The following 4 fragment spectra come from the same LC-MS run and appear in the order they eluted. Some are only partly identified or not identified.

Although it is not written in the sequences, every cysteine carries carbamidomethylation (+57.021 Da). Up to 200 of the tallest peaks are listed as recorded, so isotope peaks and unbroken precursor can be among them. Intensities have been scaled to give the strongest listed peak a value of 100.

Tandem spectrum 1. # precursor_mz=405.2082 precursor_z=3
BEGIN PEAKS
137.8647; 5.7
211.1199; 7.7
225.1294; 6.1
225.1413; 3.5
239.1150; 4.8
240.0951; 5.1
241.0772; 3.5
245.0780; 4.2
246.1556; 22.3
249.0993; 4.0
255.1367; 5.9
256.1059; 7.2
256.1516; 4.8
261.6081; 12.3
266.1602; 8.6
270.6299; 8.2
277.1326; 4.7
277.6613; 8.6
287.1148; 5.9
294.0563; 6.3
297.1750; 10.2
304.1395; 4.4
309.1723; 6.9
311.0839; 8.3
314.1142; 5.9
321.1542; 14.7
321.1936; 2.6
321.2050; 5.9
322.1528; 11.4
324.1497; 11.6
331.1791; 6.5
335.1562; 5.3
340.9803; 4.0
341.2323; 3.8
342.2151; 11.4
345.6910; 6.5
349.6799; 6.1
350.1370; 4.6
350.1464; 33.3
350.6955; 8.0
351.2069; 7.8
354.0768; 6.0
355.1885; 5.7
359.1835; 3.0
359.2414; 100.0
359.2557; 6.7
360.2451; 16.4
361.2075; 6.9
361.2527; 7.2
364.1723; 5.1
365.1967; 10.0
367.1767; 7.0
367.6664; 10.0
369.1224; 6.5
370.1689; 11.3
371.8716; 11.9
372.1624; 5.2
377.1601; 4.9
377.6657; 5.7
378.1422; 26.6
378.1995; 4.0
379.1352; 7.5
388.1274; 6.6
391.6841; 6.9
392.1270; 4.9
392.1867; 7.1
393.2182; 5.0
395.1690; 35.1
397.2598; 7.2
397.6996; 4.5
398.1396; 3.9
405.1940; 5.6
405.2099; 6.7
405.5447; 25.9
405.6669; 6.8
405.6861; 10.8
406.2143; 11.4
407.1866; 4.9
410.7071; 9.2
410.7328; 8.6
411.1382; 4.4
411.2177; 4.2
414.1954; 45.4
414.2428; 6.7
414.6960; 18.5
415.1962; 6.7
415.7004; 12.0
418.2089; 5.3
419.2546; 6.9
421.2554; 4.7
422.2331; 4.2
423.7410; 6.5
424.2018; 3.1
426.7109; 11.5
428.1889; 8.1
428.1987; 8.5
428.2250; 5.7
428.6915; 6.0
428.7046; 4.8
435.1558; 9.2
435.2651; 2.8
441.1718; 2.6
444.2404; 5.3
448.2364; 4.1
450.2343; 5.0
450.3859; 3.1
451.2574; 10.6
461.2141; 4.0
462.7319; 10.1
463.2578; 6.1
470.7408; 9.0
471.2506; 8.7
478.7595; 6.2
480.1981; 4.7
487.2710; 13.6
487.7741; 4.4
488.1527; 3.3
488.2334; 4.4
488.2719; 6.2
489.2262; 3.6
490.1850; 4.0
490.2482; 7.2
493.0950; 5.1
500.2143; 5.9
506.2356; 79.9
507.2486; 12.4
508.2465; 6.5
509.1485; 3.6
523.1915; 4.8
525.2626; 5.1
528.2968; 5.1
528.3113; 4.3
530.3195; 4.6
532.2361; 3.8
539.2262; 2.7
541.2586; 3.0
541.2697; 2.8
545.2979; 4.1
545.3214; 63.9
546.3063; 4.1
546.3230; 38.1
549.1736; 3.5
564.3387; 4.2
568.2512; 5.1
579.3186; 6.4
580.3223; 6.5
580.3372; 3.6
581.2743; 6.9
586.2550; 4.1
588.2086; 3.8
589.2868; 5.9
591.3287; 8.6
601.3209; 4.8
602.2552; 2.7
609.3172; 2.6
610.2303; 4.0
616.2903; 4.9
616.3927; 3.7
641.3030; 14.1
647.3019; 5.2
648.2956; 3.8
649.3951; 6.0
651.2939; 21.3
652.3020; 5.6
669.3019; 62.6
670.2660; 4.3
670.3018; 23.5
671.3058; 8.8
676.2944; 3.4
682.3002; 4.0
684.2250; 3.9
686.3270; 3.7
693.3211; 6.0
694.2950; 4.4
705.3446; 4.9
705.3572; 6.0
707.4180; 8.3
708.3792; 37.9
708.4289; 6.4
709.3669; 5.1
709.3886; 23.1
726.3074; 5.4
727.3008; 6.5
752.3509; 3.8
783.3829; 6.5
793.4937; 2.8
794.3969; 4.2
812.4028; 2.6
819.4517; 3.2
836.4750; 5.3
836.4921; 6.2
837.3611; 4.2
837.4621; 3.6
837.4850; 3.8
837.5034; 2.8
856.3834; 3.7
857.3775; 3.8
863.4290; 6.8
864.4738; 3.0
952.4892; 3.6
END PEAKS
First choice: [Glu->pyro-Glu]-EEHKYWLAR 75%
Ion assignments: b2 241.0772, y2 246.1556, internal-HK 266.1602, b5^2 335.1562, y3-18 341.2323, y3-17 342.2151, a3 350.1464, y3 359.2414, y3 isotope 360.2451, b3 378.1422, precursor^3 405.2099, b6^2 428.1889, b6^2 isotope 428.6915, y7-17^2 478.7595, y7^2 487.2710, y7^2 isotope 487.7741, b4-18 488.2334, b4 506.2356, y4-17 528.2968, y4 545.3214, y4 isotope 546.3230, internal-KYWL 591.3287, a5 641.3030, b5-18 651.2939, b5-18 isotope 652.3020, b5 669.3019, b5 isotope 670.3018, b5 2nd isotope 671.3058, y5 708.3792, y5 isotope 709.3886, y6-17 819.4517, y6 836.4750, b6-18 837.3611

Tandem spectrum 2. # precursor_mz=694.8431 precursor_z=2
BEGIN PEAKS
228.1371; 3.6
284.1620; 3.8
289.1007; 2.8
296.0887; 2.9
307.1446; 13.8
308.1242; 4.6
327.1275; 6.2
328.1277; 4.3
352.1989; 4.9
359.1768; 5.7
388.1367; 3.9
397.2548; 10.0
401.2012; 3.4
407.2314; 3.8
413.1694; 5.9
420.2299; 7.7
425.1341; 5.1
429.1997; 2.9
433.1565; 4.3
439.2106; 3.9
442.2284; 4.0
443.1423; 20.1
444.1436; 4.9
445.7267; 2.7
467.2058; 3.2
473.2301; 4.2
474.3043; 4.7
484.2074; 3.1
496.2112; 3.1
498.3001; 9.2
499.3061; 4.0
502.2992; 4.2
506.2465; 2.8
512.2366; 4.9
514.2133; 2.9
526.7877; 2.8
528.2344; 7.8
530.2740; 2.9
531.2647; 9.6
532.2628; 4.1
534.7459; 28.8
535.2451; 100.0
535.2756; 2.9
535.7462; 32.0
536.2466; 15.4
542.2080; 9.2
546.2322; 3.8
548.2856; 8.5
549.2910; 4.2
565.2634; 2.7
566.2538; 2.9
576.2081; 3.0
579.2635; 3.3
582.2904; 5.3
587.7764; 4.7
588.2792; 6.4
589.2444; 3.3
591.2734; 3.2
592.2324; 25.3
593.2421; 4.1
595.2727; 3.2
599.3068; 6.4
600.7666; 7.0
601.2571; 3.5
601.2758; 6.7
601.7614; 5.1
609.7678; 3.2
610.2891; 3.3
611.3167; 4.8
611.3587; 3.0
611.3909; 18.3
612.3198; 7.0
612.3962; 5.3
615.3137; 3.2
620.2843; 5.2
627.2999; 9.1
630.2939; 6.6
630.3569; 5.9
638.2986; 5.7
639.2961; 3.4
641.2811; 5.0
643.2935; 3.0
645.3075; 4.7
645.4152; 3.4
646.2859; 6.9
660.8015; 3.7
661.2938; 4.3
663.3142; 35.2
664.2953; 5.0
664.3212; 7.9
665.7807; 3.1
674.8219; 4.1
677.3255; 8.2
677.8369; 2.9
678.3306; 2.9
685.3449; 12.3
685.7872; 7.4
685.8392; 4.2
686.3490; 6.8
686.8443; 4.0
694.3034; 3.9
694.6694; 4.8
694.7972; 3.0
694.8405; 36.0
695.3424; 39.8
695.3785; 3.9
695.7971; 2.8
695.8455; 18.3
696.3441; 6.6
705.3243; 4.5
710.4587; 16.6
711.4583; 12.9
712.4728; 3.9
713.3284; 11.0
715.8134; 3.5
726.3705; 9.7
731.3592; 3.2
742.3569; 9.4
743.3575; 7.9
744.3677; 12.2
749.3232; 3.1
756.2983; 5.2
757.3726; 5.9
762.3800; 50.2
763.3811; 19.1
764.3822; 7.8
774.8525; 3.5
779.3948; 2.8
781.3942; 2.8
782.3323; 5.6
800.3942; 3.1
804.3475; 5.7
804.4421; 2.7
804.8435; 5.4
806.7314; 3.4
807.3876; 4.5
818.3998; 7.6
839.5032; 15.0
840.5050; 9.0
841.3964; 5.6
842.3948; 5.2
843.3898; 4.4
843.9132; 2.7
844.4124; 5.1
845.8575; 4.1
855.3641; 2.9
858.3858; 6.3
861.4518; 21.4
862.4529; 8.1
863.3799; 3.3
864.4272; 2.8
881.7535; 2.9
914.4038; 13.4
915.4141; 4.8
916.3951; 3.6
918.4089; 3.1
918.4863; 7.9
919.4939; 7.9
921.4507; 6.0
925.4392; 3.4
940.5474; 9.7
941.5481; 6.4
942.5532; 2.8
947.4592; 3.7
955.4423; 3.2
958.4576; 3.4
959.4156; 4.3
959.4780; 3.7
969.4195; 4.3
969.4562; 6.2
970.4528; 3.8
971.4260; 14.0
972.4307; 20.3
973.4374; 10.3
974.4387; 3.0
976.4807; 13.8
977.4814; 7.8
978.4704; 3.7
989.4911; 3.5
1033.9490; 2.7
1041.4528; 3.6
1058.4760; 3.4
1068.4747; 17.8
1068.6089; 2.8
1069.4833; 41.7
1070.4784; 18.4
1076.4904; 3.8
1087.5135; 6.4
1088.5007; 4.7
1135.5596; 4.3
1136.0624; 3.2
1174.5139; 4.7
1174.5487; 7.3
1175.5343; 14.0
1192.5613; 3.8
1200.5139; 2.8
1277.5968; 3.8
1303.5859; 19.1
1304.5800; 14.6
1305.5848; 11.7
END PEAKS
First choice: LTSE[Dehydrated]DVVDQICK 40%; else LTS[Dehydrated]EDVVDQICK 30%; else LT[Dehydrated]SEDVVDQICK 20%
Ion assignments, taking the likeliest candidate: b3-18 284.1620, y2 307.1446, internal-SE[Dehydrated]DV 413.1694, y3 420.2299, internal-DVVD 429.1997, internal-VVDQ 442.2284, b5 528.2344, y4-18 530.2740, y4-17 531.2647, y4-17 isotope 532.2628, y4 548.2856, y4 isotope 549.2910, y10-17^2 579.2635, y10^2 587.7764, y10^2 isotope 588.2792, a6 599.3068, b6 627.2999, y11^2 638.2986, y5-18 645.3075, y5-17 646.2859, y5 663.3142, y5 isotope 664.3212, precursor^2 694.8405, precursor^2 isotope 695.3424, precursor^2 2nd isotope 695.8455, precursor^2 3rd isotope 696.3441, b7 726.3705, y6-18 744.3677, y6 762.3800, y6 isotope 763.3811, y6 2nd isotope 764.3822, b8 841.3964, b8 isotope 842.3948, y7 861.4518, y7 isotope 862.4529, b9 969.4562, b9 isotope 970.4528, y8 976.4807, y8 isotope 977.4814, y9 1087.5135, y10 1174.5487

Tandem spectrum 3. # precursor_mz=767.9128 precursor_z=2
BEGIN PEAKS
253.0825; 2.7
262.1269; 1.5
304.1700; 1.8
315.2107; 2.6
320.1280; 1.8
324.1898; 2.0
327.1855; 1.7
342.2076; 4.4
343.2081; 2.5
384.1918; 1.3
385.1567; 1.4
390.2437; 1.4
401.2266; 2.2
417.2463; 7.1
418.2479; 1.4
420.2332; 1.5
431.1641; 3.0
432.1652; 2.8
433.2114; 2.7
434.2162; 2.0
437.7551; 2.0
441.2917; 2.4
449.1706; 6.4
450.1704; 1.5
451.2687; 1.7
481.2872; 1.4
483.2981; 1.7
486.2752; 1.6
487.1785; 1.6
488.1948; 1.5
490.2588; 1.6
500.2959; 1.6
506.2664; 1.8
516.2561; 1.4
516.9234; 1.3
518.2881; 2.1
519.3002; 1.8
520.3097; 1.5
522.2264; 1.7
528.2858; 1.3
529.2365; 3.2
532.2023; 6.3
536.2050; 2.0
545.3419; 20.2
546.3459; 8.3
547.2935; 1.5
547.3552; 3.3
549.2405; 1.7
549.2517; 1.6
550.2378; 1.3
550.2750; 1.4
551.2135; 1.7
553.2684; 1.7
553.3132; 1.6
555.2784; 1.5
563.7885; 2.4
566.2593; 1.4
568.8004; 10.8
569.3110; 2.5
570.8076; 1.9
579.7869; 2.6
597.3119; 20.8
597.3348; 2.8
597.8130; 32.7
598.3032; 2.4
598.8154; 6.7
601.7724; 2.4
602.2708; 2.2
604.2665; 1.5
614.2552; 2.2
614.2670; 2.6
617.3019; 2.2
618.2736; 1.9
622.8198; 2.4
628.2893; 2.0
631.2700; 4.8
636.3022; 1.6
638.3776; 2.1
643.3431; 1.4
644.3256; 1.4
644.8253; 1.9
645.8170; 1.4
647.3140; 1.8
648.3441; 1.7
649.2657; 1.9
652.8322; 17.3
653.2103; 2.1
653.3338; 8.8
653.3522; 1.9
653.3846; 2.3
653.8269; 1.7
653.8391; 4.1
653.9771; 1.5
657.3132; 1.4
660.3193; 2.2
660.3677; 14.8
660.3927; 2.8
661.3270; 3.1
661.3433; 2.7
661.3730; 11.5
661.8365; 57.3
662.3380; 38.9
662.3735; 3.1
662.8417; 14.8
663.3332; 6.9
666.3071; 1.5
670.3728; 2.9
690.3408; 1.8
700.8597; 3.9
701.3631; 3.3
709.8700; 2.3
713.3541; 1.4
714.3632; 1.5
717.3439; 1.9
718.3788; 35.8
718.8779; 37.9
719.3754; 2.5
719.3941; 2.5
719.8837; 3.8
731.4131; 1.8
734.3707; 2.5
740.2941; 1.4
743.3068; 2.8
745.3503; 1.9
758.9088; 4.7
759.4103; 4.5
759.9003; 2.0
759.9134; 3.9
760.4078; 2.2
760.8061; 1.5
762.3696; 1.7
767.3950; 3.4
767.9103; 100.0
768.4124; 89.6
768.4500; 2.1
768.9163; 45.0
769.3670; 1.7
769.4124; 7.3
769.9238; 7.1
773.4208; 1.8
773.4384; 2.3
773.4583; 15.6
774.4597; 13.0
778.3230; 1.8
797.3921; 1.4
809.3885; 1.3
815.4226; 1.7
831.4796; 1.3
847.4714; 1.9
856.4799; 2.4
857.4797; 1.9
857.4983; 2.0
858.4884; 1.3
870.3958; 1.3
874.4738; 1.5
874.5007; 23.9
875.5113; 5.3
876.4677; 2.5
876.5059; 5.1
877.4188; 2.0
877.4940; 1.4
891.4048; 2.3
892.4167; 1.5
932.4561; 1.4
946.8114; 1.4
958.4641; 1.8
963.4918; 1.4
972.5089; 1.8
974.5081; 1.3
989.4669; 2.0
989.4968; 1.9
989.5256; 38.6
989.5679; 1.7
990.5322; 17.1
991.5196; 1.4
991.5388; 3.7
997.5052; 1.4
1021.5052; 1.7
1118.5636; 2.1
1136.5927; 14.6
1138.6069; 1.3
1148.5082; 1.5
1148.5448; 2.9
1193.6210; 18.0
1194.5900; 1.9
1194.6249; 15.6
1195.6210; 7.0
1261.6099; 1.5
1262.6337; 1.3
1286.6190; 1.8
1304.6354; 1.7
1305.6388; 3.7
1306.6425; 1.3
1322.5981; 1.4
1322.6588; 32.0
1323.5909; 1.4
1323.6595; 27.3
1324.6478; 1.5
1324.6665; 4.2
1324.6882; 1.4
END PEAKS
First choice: none found

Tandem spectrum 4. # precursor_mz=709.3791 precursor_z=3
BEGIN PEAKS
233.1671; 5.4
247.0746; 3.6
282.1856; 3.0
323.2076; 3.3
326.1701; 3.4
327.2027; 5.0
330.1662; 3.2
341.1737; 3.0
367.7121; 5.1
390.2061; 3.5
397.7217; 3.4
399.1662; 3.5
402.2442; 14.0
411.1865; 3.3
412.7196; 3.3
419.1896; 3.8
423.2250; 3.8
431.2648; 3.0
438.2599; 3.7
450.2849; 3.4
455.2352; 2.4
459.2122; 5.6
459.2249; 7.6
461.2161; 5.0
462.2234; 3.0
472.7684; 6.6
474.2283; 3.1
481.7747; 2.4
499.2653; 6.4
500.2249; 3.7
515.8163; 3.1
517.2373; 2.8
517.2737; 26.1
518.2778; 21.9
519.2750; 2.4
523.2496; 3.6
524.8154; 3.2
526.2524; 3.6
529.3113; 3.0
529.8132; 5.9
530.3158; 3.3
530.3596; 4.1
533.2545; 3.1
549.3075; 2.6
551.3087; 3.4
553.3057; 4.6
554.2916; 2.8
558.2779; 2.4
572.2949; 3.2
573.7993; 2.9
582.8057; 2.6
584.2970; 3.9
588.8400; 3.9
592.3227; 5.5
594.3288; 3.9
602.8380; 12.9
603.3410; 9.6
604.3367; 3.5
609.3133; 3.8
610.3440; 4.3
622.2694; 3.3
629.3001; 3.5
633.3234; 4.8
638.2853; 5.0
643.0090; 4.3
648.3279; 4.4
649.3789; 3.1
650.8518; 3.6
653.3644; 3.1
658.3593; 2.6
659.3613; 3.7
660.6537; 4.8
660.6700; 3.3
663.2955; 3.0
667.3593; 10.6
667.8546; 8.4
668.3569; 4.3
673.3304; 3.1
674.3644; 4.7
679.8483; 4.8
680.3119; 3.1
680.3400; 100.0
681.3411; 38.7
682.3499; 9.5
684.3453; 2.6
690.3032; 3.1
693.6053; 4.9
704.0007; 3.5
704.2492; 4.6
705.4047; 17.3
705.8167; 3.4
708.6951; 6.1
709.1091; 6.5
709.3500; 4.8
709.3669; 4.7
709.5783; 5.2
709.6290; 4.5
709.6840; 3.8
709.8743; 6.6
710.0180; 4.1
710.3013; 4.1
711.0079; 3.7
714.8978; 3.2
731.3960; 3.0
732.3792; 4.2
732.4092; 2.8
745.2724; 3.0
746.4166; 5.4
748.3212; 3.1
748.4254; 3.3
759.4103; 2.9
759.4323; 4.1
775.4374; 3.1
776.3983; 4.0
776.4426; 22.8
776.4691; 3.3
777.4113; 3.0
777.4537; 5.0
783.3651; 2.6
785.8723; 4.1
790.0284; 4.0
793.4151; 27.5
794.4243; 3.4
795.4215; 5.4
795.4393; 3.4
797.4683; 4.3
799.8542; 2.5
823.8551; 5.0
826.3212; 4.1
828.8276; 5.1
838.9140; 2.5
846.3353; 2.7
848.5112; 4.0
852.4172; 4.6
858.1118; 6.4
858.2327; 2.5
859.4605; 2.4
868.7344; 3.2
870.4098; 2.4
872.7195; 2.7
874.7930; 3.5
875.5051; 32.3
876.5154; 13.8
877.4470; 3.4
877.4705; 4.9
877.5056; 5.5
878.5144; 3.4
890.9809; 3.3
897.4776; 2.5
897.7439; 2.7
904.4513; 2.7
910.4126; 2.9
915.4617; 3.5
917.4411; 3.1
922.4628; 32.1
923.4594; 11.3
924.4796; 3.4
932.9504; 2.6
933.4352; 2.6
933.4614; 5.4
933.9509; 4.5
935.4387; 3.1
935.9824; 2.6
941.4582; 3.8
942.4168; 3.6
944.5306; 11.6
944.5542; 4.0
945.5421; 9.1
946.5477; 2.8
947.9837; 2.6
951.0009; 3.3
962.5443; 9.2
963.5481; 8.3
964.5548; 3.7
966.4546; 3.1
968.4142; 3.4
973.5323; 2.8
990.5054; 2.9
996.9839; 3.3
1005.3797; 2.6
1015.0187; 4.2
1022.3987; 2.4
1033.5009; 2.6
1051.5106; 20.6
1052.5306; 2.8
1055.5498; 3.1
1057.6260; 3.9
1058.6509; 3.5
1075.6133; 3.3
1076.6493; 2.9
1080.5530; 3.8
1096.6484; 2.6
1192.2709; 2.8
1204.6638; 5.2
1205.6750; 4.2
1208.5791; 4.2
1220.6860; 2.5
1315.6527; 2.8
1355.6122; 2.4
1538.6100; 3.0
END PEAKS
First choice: NLVHQLAVSLEELYN[Deamidated]GAVR 90%
Ion assignments: b3 327.2027, internal-SLE 330.1662, y4 402.2442, b8^2 438.2599, internal-SLEE 459.2122, b9-18^2 472.7684, b9^2 481.7747, y5 517.2737, y9^2 526.2524, b10-18^2 529.3113, b10-17^2 529.8132, b10-17^2 isotope 530.3158, y10-18^2 573.7993, y10^2 582.8057, b5 592.3227, b11-17^2 594.3288, b11^2 602.8380, b11^2 isotope 603.3410, b12-18^2 658.3593, b12^2 667.3593, y6 680.3400, y6 isotope 681.3411, y6 2nd isotope 682.3499, b6 705.4047, b13-18^2 714.8978, b7-17 759.4103, y7-17 776.3983, b7 776.4426, y7 793.4151, y7 isotope 794.4243, b8 875.5051, b8 isotope 876.5154, y8-18 904.4513, y8 922.4628, y8 isotope 923.4594, b9-18 944.5306, b9-18 isotope 945.5421, b9-18 2nd isotope 946.5477, b9 962.5443, b9 isotope 963.5481, b9 2nd isotope 964.5548, y9-18 1033.5009, y9 1051.5106, b10-18 1057.6260, b10 1075.6133, b11 1204.6638, b11 isotope 1205.6750

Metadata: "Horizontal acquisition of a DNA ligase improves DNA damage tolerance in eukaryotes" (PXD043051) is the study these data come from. Sampled organism(s): Adineta vaga. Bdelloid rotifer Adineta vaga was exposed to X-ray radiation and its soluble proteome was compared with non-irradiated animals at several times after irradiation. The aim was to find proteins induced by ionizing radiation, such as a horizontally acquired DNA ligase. The sample: material: whole animal soluble protein extract. Proteins were subjected to digestion with trypsin. Source instrument: timsTOF Pro.